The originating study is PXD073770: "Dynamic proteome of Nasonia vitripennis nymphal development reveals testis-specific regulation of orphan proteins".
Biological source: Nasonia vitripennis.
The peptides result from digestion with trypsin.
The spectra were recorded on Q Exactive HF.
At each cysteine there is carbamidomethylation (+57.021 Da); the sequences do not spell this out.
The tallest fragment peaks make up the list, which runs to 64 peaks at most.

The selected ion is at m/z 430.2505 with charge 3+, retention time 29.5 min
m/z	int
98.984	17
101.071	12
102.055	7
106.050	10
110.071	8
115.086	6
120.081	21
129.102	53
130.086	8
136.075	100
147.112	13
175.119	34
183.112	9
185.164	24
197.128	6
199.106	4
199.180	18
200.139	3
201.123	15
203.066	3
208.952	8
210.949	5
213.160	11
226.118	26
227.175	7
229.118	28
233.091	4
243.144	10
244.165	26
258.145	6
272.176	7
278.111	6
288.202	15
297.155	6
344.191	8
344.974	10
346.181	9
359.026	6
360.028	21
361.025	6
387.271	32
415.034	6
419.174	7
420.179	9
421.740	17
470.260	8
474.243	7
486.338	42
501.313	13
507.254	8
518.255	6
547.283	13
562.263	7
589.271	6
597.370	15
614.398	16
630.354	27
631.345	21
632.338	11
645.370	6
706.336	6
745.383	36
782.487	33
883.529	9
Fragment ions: {"101.071": "Imm-Q", "136.075": "Imm-Y", "175.119": "y1", "278.111": "b2", "288.202": "y2", "297.155": "int PAQ", "344.191": "int NKT", "387.271": "y3", "486.338": "y4", "507.254": "b4", "597.370": "y5-NH3", "614.398": "y5", "782.487": "y7", "883.529": "y8"}
Sequence: YNKTPAQVVLR
Match confidence: near certain, 99%
Modified residues: none
Formula: C58H97N17O16
Calculated mass: 1287.7299 Da
Precursor mass error: -0.2 ppm
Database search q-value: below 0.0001
Species: Nasonia vitripennis
Neutral mass: 1287.730 Da
Stretches of unproven order: Y1-N2, P5-A6